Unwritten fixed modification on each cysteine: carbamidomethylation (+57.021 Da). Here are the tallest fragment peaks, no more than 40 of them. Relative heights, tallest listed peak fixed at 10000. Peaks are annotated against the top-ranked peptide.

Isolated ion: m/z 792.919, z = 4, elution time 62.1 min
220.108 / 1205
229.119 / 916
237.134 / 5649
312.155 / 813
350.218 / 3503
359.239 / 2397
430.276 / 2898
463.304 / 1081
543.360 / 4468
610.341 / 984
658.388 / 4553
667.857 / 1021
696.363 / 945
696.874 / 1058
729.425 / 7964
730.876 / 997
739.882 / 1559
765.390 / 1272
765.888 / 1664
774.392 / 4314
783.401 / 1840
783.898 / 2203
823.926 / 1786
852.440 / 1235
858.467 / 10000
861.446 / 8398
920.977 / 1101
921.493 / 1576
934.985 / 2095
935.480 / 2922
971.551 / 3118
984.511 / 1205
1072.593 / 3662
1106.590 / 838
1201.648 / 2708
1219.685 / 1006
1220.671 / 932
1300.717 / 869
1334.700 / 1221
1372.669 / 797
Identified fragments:
- 359.239: y3
- 430.276: y4
- 543.360: y5
- 658.388: y6
- 729.425: y7
- 858.467: y8
- 971.551: y9
- 1072.593: y10
- 1201.648: y11
- 1300.717: y12
- 237.134: b2
- 350.218: b3
- 463.304: b4
- 1106.590: b10
- 1219.685: b11
- 610.341: b11^2+
- 1334.700: b12
- 667.857: b12^2+
- 696.363: b13^2+
- 739.882: b14^2+
- 783.401: b15^2+
- 861.446: b17^2+
- 934.985: b18^2+
- 984.511: b19^2+
- 730.876: b14-18^2+
- 774.392: b15-18^2+
- 823.926: b16-18^2+
- 852.440: b17-18^2+
- 229.119: int. LD
- 783.898: b15^2+ isotope
- 935.480: b18^2+ isotope
Proposed sequence: VHILTDGRDVLDGSSVGFVETLEADLAALR (prob. 99%)
Modified residues: none | Molecular formula: C138H226N38O47 | Explained intensity: 89% | Cleavages seen: 20 of 29 | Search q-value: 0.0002 | Measured neutral mass: 3167.647 Da | Order taken from the database: V1-H2, T5-V10, V16-G17, A28-R30

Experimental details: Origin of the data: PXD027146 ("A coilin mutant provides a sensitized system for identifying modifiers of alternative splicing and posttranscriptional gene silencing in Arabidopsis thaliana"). The biological source of the sample is Arabidopsis thaliana. Sample details: strain: Col-0; material: seedlings; time: 2 weeks old. Protease used: trypsin. Spectra were acquired by HCD fragmentation; the instrument was Q Exactive.